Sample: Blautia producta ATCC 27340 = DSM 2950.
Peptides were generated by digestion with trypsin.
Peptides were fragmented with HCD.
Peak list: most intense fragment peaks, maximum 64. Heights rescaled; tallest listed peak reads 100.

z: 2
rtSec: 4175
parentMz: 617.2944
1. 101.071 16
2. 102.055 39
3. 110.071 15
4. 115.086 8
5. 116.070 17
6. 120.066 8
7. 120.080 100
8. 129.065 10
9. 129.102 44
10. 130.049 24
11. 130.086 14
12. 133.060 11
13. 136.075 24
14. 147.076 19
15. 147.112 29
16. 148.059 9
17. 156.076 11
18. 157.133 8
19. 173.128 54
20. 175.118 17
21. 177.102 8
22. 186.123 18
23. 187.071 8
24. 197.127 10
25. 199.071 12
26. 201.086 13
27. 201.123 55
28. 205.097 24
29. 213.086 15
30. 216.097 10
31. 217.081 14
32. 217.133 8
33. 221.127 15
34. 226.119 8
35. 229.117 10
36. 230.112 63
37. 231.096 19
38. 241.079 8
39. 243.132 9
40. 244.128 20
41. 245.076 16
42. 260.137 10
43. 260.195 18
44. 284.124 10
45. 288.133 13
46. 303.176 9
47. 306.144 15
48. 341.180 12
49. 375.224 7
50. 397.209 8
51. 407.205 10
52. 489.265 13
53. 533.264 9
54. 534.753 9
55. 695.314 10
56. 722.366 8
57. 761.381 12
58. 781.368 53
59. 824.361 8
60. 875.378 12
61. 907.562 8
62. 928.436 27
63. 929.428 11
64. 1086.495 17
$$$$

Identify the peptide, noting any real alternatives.
1. FGTFYENDLK (confidence 99%)

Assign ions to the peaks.
120.080: F immonium; 781.368: y6; 129.102: y1-H2O; 102.055: E immonium; 147.112: y1; 928.436: y7; 205.097: b2; 136.075: Y immonium; 260.195: y2; 1086.495: y9; 306.144: b3; 130.086: y1-NH3; 489.265: y4; 288.133: b3-H2O; 534.753: y9-H2O(2+); 177.102: a2; 375.224: y3

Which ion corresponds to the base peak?
The signal at m/z 120.080 corresponds to F immonium, namely the immonium ion of phenylalanine.

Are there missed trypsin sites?
No missed cleavages.

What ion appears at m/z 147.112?
What appears at m/z 147.112 is y1, namely the last residue (K), charge 1+.